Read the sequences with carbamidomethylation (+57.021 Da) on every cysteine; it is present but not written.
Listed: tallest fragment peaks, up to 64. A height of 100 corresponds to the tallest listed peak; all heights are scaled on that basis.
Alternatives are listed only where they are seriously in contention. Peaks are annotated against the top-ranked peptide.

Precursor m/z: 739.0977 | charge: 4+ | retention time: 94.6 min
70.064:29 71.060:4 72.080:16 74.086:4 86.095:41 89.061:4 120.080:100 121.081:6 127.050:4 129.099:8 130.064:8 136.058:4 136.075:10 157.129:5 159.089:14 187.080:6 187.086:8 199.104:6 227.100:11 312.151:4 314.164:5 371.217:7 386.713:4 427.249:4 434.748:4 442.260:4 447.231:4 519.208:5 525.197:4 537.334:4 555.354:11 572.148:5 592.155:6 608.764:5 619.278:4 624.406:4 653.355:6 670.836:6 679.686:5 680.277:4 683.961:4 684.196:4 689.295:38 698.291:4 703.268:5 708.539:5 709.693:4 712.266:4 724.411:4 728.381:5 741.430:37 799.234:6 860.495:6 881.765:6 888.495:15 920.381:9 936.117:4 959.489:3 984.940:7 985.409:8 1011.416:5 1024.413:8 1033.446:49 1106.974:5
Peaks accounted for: none made
Sequence: unknown
Neutral mass: 2952.362 Da

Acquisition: This sample is of Morus alba origin. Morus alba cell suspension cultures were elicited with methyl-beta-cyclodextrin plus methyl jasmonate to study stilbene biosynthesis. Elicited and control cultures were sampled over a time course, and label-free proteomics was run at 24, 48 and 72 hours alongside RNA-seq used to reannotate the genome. Sample conditions: material: suspension culture cells; extract: total protein, phenol extraction, tryptic digest; treatment: control (unelicited); time: 24 h. Protein cleavage by trypsin. Precursors were fragmented using CID; instrument: 6550 iFunnel Q-TOF LC/MS.